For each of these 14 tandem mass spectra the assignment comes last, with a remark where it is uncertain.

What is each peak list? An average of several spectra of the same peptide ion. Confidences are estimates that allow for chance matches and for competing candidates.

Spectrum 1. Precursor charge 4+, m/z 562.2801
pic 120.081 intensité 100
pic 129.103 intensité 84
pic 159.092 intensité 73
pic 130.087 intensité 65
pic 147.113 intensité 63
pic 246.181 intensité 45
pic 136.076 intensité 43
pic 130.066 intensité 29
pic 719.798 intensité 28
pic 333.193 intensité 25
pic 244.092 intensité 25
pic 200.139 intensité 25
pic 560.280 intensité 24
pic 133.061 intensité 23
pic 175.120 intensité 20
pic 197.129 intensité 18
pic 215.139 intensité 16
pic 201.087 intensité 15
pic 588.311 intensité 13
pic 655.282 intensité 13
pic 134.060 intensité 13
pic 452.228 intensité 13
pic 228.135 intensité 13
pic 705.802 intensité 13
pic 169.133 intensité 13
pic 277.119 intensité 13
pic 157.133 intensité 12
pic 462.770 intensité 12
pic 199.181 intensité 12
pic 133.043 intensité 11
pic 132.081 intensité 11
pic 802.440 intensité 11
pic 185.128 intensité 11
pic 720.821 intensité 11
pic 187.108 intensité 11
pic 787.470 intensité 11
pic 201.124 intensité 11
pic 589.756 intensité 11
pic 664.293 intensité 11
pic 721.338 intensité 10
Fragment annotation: y1 +K = 147.113 | y2 +V = 246.181 | y6 = 787.470 | y7(2+) +H = 462.770 | y1-H2O = 129.103 | y1-NH3 = 130.087 | b12-H2O(2+) = 721.338 | Imm-F = 120.081 | Imm-W = 159.092
Leading candidate: KDMQEM(ox)FEAPVHLELWVK
Match probability: 35%
Alternatives: KDM(ox)QEMFEAPVHLELWVK [25%]

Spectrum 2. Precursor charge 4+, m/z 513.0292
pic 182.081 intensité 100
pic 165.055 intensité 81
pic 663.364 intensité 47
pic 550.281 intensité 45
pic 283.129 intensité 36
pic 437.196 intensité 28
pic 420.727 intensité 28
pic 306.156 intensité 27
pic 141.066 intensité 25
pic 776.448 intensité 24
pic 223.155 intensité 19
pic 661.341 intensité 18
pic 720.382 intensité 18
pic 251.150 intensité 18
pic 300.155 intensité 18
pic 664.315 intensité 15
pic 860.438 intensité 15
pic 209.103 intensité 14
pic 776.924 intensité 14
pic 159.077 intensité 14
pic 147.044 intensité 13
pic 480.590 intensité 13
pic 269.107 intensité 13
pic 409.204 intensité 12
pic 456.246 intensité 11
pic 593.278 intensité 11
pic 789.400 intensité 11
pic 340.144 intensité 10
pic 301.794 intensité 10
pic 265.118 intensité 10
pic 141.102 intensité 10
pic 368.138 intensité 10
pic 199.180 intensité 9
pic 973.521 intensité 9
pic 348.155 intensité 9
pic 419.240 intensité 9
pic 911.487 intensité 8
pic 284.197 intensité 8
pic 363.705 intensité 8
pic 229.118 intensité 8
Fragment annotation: y1 +Y = 182.081 | y2 +T = 283.129 | b4 = 419.240 | b5 +M = 550.281 | b6 +I = 663.364 | b7 +I = 776.448 | b14(2+) = 776.924 | y2-H2O = 265.118 | internal-PAH = 306.156 | internal-AHM = 340.144 | internal-PAHM = 437.196
Leading candidate: IPAHMIIIASHRPDITTY
Match probability: 90%
Matched intensity: 43%; Taxon: Escherichia coli; Residues whose order the peaks leave open: I1-H4, I8-D14, I15-T16

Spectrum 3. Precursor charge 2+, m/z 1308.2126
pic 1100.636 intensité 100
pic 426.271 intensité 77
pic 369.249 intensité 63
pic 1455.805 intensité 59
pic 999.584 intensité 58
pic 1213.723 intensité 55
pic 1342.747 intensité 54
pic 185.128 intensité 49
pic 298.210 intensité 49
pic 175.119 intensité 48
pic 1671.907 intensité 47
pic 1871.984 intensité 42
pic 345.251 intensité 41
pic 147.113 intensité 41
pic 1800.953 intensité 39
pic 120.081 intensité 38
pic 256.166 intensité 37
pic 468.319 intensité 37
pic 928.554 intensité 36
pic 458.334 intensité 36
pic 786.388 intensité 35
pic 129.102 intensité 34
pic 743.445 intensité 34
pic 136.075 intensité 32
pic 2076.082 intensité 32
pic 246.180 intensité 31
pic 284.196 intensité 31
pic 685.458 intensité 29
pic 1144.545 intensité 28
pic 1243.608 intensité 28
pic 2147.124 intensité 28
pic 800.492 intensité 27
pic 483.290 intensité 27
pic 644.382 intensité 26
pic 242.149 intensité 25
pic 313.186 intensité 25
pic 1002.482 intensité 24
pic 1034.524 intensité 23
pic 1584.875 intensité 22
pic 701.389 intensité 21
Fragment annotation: y1 +K = 147.113 | y2 +V = 246.180 | y3 +V = 345.251 | y4 +L = 458.334 | y6 +NL = 685.458 | y7 +D = 800.492 | b2 +IA = 185.128 | b3 +I = 298.210 | b4 +A = 369.249 | b5 +V = 468.319 | b8 +AGF = 743.445 | y1-H2O = 129.102 | internal-AVA = 242.149 | internal-AIA = 256.166 | internal-IAV = 284.196 | Imm-F = 120.081
Leading candidate: IAIAVAGFAESELEITAQ(deam)DNLLVVK
Match probability: 65%
Alternatives: IAIAVAGFAESELEITAQDN(deam)LLVVK [25%]
Taxon: Escherichia coli

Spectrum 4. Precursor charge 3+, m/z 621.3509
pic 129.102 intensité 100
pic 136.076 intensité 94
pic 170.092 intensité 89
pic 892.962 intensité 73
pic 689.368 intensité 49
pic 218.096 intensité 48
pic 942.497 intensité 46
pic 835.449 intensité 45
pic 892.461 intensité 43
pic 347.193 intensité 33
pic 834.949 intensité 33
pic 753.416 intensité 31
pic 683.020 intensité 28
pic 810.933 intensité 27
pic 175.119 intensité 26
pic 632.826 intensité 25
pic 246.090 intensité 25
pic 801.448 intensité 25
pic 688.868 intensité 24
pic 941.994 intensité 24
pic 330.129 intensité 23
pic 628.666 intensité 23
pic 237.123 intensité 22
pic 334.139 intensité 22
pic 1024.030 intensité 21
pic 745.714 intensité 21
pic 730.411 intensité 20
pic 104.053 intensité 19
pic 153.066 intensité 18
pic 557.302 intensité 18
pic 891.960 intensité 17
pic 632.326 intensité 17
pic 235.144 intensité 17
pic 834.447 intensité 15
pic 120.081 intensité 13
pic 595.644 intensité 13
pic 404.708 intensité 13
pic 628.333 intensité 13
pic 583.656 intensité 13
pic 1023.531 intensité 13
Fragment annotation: y1 +R = 175.119 | y13(2+) = 753.416 | y14(2+) +D = 810.933 | y15(3+) +K = 583.656 | b15-H2O(2+) = 835.449 | Imm-Y = 136.076
Leading candidate: IKDVDLTQYADKLIAR
Match probability: 60%

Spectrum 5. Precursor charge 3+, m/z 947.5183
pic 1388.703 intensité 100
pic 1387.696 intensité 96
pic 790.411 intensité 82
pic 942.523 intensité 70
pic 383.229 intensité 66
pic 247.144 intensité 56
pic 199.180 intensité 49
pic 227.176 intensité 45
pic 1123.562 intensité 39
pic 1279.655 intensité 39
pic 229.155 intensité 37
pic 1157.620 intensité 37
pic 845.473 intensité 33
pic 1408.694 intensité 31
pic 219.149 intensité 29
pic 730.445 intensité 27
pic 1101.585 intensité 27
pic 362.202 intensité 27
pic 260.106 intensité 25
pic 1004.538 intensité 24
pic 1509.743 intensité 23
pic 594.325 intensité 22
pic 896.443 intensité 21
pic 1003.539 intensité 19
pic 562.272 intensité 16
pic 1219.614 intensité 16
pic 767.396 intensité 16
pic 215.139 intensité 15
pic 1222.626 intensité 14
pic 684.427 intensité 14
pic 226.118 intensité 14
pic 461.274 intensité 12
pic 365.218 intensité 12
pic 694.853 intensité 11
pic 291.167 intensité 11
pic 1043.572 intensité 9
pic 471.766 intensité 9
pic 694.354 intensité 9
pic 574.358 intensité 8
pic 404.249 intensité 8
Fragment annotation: y3 +SGK = 291.167 | y4 +A = 362.202 | y5 +V = 461.274 | y6 +L = 574.358 | y8 +GV = 730.445 | y9 +N(deam) = 845.473 | y10 +P = 942.523 | y10(2+) = 471.766 | y11 +T = 1043.572 | y12 +N = 1157.620 | b2 +II = 227.176 | b6 = 684.427 | a2 = 199.180
Leading candidate: IILSKEPQGFVADATINTPN(deam)GVLVASGK
Match probability: 90%
Matched intensity: 29%; Taxon: Escherichia coli; Residues whose order the peaks leave open: L3-E6, P7-I16, G21-V22, S26-K28

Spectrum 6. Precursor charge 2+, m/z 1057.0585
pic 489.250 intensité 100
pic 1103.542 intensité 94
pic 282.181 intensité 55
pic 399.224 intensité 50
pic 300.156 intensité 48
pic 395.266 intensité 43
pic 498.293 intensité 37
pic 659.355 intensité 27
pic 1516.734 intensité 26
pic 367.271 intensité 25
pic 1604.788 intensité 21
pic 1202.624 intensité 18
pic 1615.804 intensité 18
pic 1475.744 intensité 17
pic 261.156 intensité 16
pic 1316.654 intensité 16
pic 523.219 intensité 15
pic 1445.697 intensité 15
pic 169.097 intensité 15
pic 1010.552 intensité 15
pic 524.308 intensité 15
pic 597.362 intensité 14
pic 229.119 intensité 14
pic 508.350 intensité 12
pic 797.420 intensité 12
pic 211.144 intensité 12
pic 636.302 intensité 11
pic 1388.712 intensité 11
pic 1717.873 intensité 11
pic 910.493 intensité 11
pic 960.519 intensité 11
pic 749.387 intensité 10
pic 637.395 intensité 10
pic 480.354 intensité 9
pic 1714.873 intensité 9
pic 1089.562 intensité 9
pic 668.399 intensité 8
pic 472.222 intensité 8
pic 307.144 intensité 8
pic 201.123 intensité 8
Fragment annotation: b2 +IP = 211.144 | b3 +A = 282.181 | b4 +L = 395.266 | b5 +I = 508.350 | b6 +E = 637.395 | b9 +SGE = 910.493 | y4-H2O = 472.222 | a4 = 367.271 | a5 = 480.354
Leading candidate: IPALIESGELESTIGLPMN(deam)K
Match probability: 90%
Matched intensity: 21%; Taxon: Escherichia coli; Residues whose order the peaks leave open: I1-P2, S7-E9, L10-K20

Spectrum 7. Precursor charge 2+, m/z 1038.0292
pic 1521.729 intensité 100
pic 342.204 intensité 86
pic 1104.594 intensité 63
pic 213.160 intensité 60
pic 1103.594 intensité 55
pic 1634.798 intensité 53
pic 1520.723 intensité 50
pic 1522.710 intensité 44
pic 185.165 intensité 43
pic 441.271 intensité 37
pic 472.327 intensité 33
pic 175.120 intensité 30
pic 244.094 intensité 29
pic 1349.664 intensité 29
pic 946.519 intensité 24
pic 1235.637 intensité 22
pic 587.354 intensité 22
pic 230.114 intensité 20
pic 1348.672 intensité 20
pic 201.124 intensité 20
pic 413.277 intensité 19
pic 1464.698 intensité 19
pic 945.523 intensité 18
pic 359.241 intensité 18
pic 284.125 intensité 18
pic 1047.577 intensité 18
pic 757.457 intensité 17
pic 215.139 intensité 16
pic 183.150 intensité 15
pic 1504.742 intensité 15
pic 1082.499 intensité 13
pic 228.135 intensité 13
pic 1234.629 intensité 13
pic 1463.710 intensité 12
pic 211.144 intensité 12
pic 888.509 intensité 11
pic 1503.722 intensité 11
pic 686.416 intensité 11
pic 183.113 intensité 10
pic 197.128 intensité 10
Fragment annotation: y1 +R = 175.120 | y3 +AL = 359.241 | y4 +I = 472.327 | y5 +D = 587.354 | y6 +V = 686.416 | y7 +A = 757.457 | y8 +M = 888.509 | y9 +G = 945.523 | y11 +GT = 1103.594 | y12 +M = 1234.629 | y13 +N(deam) = 1349.664 | y14 +D = 1464.698 | y16 +LG = 1634.798 | b2 +IV = 213.160 | b3 +E = 342.204 | b4 +V = 441.271 | a2 = 185.165 | a4 = 413.277 | y11 isotope = 1104.594
Leading candidate: IVEVLGDN(deam)MGTGMAVDIALR
Match probability: 99%
Matched intensity: 56%; Taxon: Escherichia coli; Residues whose order the peaks leave open: I1-V2, L5-G6, G10-T11, A18-L19

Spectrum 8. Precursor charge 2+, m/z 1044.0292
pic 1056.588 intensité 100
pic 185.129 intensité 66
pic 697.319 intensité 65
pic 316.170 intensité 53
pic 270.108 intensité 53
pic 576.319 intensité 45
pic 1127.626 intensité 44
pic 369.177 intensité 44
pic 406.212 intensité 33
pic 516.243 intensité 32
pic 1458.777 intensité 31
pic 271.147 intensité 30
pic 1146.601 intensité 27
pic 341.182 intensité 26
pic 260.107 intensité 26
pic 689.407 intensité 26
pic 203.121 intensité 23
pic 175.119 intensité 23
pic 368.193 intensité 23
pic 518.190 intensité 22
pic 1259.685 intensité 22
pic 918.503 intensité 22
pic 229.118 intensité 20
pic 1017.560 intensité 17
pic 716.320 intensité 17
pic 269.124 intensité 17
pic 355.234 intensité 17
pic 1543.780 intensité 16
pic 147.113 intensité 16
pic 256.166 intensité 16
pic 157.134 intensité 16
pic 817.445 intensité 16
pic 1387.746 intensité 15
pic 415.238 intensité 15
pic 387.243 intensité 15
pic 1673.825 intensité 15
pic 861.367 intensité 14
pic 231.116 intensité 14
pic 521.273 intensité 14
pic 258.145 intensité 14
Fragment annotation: y1 +K = 147.113 | y3 +MQ = 406.212 | y5 +GI = 576.319 | y6 +L = 689.407 | y10 = 1056.588 | y11 +A = 1127.626 | y15 = 1543.780 | b2 +IA = 185.129 | b3 +M = 316.170 | b4 +V = 415.238 | b8 = 861.367 | y2-NH3 = 258.145 | a2 = 157.134 | a4 = 387.243 | internal-MV-CO = 203.121 | internal-VE = 229.118 | internal-MV = 231.116 | internal-MQ = 260.107 | internal-PGN = 269.124 | internal-PGNV = 368.193
Leading candidate: IAMVESDDVAPGNVLGIMQK
Match probability: 99%
Matched intensity: 53%; Taxon: Escherichia coli; Residues whose order the peaks leave open: I1-A2, S6-D8, P11-V14, G16-I17, M18-Q19

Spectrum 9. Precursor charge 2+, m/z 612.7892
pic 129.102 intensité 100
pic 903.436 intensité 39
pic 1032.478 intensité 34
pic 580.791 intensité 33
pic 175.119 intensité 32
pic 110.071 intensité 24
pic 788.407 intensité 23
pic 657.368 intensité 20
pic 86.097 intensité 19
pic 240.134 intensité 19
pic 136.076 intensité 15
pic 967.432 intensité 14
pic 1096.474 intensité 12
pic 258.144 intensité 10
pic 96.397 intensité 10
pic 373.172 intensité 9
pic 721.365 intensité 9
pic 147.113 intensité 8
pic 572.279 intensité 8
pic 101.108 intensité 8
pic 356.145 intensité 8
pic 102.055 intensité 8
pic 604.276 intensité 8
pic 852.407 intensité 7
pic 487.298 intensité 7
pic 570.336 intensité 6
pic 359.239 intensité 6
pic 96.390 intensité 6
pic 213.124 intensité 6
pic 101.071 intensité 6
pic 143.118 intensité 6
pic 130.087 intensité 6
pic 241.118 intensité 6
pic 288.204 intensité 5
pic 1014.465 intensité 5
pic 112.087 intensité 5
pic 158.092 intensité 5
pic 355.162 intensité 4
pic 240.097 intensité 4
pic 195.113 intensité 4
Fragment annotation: y1 +R = 175.119 | y2 +I = 288.204 | y3 +A = 359.239 | y4 +Q = 487.298 | y6 +SM(ox) = 721.365 | y7 +M = 852.407 | y8 +D = 967.432 | y9 +E = 1096.474 | b2 +KE = 258.144 | b3 +D = 373.172 | y1-NH3 = 158.092 | y5-CH4SO = 570.336 | y6-CH4SO = 657.368 | y7-CH4SO = 788.407 | y8-CH4SO = 903.436 | y9-CH4SO = 1032.478 | b2-H2O = 240.134 | b2-NH3 = 241.118 | b3-H2O = 355.162 | b3-NH3 = 356.145 | a1 = 101.108 | p-CH4SO(2+) = 580.791 | p-NH3(2+) = 604.276 | Imm-L/I = 86.097 | Imm-Q = 101.071 | Imm-E = 102.055 | Imm-R-NH3 = 112.087
Leading candidate: KEDMSM(ox)QAIR
Match probability: 95%
Matched intensity: 64%; Taxon: Escherichia coli; Residues whose order the peaks leave open: S5-M6

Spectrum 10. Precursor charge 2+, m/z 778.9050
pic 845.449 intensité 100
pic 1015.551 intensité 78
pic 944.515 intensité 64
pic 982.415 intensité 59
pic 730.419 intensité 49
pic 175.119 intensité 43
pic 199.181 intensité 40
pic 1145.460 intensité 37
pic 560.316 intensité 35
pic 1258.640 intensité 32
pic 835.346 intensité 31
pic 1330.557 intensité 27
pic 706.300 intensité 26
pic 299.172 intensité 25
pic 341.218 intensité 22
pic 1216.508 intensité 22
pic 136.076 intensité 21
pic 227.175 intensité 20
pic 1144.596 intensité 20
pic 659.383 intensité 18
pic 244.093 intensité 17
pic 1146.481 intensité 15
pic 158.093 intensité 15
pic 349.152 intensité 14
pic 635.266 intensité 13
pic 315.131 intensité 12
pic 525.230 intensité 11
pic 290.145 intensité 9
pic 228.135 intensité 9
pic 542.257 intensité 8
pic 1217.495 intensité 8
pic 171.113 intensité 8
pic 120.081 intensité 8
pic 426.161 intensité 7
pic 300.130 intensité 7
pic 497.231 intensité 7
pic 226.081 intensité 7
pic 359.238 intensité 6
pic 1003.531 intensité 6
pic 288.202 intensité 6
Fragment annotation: y1 +R = 175.119 | y2 +I = 288.202 | y3 +A = 359.238 | y5 +SN = 560.316 | y6 +V = 659.383 | y7 +A = 730.419 | y8 +D = 845.449 | y9 +V = 944.515 | y10 +A = 1015.551 | y11 +E = 1144.596 | y12 +N = 1258.640 | b2 +IG = 171.113 | b3 +Q = 299.172 | b5 +NE = 542.257 | y1-NH3 = 158.093 | b5-NH3 = 525.230 | internal-NE-H2O = 226.081 | internal-NE = 244.093 | internal-GQN = 300.130 | internal-NEA = 315.131
Leading candidate: IGQNEAVDAVSNAIR
Match probability: 99%
Matched intensity: 58%; Taxon: Escherichia coli; Residues whose order the peaks leave open: I1-G2, S11-N12

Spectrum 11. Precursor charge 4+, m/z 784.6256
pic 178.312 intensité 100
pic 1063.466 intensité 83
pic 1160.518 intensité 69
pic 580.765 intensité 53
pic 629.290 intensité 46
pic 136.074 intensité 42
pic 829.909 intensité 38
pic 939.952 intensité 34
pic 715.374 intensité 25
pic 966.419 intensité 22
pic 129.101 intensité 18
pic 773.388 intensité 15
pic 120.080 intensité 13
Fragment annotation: y9 = 966.419 | y10 +P = 1063.466 | y11 +P = 1160.518 | y11(2+) = 580.765 | y12(2+) +P = 629.290 | b13(2+) = 715.374 | b15(2+) +NN(deam) = 829.909 | b17(2+) +YG = 939.952 | Imm-F = 120.080 | Imm-Y = 136.074
Leading candidate: KAFDLGITHFDLANN(deam)YGPPPGSAEENFGR
Match probability: 35%
Alternatives: KAFDLGITHFDLAN(deam)NYGPPPGSAEENFGR [20%]

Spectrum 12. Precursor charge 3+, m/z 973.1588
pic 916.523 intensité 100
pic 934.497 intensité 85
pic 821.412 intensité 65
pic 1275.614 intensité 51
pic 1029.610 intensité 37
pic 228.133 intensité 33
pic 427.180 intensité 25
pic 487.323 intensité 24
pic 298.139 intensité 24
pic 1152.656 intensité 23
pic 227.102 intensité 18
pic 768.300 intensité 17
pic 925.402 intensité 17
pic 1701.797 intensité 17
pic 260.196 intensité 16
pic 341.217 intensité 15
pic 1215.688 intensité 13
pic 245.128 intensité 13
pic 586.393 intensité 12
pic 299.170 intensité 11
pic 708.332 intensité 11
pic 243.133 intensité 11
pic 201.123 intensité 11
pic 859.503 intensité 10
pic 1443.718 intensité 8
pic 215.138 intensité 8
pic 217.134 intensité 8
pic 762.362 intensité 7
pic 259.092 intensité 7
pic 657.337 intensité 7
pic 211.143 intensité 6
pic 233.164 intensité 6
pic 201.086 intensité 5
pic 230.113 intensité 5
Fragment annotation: y2 +LK = 260.196 | y4 +NL = 487.323 | y5 +V = 586.393 | y7 +SW = 859.503 | y8 +G = 916.523 | y9 +L = 1029.610 | y10 +W = 1215.688 | a2 = 201.123 | internal-AE = 201.086 | internal-IP = 211.143 | internal-PE = 227.102 | internal-NL = 228.133 | internal-EE = 259.092 | internal-PAE = 298.139 | internal-NLL = 341.217 | internal-PAEE = 427.180
Leading candidate: IN(deam)ILDHDIPEDPAEEWLGSWVNLLK
Match probability: 80%
Alternatives: INILDHDIPEDPAEEWLGSWVN(deam)LLK [5%]
Taxon: Escherichia coli

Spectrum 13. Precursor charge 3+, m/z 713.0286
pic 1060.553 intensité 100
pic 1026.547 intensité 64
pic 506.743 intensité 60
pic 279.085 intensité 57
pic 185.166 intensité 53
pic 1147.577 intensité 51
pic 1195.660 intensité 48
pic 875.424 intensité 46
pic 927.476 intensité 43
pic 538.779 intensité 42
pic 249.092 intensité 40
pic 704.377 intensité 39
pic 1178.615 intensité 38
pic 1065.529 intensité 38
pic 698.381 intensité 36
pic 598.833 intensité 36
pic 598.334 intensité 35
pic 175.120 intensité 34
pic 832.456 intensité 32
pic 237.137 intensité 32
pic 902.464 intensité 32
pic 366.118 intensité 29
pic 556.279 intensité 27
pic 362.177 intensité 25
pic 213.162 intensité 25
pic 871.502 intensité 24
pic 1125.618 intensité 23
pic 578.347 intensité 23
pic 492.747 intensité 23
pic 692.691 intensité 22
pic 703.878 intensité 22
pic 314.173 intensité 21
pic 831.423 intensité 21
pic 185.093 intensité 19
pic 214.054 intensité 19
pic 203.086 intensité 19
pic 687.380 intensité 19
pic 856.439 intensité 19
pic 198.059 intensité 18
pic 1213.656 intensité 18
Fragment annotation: y1 +R = 175.120 | y5 = 578.347 | y7 +YD = 856.439 | y8 +A = 927.476 | y9 +V = 1026.547 | y10 +V = 1125.618 | b7 = 875.424 | b8(2+) +H = 506.743 | b9(2+) +V = 556.279
Leading candidate: KEDELPYHVVAYDFGAKR
Match probability: 90%
Matched intensity: 25%; Residues whose order the peaks leave open: K1-Y7, Y12-D13, F14-K17

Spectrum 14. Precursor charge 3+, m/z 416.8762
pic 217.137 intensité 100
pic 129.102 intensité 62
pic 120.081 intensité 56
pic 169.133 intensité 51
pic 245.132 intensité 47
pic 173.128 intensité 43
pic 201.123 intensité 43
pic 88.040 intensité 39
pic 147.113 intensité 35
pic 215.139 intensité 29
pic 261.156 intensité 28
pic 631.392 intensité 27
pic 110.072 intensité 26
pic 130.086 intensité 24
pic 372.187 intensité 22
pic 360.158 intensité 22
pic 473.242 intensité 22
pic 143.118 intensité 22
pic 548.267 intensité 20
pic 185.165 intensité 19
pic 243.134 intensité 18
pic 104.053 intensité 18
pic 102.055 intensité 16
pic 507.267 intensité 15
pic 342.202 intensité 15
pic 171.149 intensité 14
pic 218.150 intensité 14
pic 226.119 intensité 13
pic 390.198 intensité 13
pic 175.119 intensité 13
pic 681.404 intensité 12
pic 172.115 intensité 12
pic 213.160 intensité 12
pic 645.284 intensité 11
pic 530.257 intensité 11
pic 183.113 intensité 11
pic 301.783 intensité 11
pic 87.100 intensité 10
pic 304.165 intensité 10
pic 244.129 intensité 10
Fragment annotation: y1 +K = 147.113 | y2 +N = 261.156 | y3 +E = 390.198 | y5 +GT = 548.267 | b2 +IM = 245.132 | b4 +ID = 473.242 | y1-H2O = 129.102 | y1-NH3 = 130.086 | y2-NH3 = 244.129 | y3-H2O = 372.187 | y5-H2O = 530.257 | y6-H2O = 645.284 | a2 = 217.137 | internal-IDL = 342.202 | internal-MID = 360.158 | Imm-D = 88.040 | Imm-E = 102.055 | Imm-M = 104.053
Leading candidate: IMIDLDGTENK
Match probability: 99%
Matched intensity: 52%; Taxon: Escherichia coli; Residues whose order the peaks leave open: I1-M2, I3-D4, L5-D6, G7-T8

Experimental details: Biological source: Escherichia coli. The fragmentation method was HCD.